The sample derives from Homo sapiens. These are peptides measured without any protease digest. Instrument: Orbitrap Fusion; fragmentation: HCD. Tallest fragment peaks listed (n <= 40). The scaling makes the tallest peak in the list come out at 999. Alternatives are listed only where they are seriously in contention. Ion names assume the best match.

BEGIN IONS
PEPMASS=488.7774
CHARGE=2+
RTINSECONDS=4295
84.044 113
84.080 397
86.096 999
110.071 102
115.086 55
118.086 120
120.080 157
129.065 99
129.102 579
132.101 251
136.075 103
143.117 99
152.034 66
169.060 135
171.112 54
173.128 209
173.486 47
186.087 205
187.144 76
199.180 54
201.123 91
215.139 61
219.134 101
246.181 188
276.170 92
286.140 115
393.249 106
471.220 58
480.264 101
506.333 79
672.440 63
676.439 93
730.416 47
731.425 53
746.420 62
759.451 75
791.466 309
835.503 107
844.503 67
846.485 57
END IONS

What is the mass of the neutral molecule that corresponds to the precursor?
975.540 Da, i.e. (m/z − 1.00728) × 2.

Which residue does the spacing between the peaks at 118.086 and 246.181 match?
The gap equals 128.095 and corresponds to lysine (K), which has a residue mass of 128.095.

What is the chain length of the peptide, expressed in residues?
A total of 9 residues.

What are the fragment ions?
118.09 y1 +V, 246.18 y2 +K, 393.25 y3 +F, 506.33 y4 +L, 676.44 y6 +GL, 791.47 y7 +D, 186.09 b2 +GQ, 471.22 b5 +DGL, 169.06 b2-NH3, 480.26 prec-NH3^2+, 143.12 internal GL-CO, 171.11 internal GL, 276.17 internal FK, 286.14 internal DGL, 84.04 imm Q-NH3, 84.08 imm K-NH3, 86.10 imm L/I, 120.08 imm F

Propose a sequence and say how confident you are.
GQDGLLFKV
Est. probability: 99%
Close rivals: none in contention

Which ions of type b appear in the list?
b2 and b5.

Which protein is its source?
Exosome complex component RRP40 (EXOSC3, Q9NQT5), residues 194 to 202.